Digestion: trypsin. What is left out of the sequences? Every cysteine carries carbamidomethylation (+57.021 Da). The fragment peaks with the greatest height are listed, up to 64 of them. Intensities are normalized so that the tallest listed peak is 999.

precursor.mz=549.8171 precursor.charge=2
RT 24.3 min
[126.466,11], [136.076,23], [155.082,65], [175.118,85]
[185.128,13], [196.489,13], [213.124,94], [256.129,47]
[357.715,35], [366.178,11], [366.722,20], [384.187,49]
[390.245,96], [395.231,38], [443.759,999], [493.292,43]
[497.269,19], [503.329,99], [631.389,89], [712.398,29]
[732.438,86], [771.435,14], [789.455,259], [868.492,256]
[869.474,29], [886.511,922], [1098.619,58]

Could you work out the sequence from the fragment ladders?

The precursor at m/z 549.8171, charge 2+, has a neutral mass of 1097.620 Da.

The y ladder begins at 19.018 (water plus a proton) and is read from the C-terminus:
y1 175.118: +156.100 = R
y3 390.245: +215.127 = possibly K + S (order not shown)
y4 503.329: +113.084 = L/I
y5 631.389: +128.060 = Q
y6 732.438: +101.049 = T
y7 789.455: +57.017 = G
y8 886.511: +97.056 = P
From the final y ion to the whole peptide (MH+): 212.12 = an unresolved gap

Putting the steps together: {212.12}PGTQL{215.127}R. This is not a full sequence. Leu and Ile weigh the same, so both are written L.

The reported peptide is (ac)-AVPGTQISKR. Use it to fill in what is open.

212.12 = (ac)-AV (calculated 212.116)
215.127 = SK (calculated 215.127)
The peptide's calculated mass is 1097.619 Da.

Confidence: high
Fragment assignments: [(443.759, "y8^2"), (886.511, "y8"), (789.455, "y7"), (868.492, "y8-H2O"), (503.329, "y4"), (390.245, "y3"), (213.124, "b2"), (631.389, "y5"), (732.438, "y6"), (175.118, "y1"), (155.082, "int. PG"), (1098.619, "precursor"), (384.187, "int. PGTQ"), (256.129, "int. PGT"), (493.292, "y9^2"), (395.231, "y7^2"), (357.715, "y6-H2O^2"), (869.474, "y8-NH3"), (366.722, "y6^2"), (497.269, "int. PGTQI"), (185.128, "a2")]